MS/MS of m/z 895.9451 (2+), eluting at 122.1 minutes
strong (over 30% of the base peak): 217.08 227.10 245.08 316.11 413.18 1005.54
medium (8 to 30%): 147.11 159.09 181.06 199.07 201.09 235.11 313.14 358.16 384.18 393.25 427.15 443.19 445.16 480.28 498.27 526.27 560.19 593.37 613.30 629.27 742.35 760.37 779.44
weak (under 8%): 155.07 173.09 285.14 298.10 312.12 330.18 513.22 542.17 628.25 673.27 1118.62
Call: DEAEDLIPEWLSFVK
Conf.: very high, 99%
Elemental formula: C83H123N17O27; Calculated monoisotopic mass: 1789.8774 Da; Error: -1.0 ppm; Matched intensity: 82%; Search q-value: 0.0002; Observed mass: 1789.876 Da; Termini: one end was not made by the enzyme; Order not shown by the fragments: D1-E2, P8-E9, F13-V14
Fragment ions: 147.11: y1, 393.25: y3, 480.28: y4, 593.37: y5, 779.44: y6, 1005.54: y8, 1118.62: y9, 245.08: b2, 316.11: b3, 445.16: b4, 560.19: b5, 673.27: b6, 298.10: b3-H2O, 427.15: b4-H2O, 542.17: b5-H2O, 217.08: a2, 173.09: int(EA-CO), 201.09: int(EA), 227.10: int(PE), 235.11: int(SF), 358.16: int(EDL), 413.18: int(PEW), 526.27: int(IPEW), 613.30: int(PEWLS), 760.37: int(PEWLSF), 159.09: immonium W

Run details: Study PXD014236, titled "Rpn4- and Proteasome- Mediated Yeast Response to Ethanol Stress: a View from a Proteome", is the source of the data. Derived from Saccharomyces cerevisiae. Sample conditions: medium: YPD. Digest: trypsin. Mass spectrometer used: Q Exactive HF.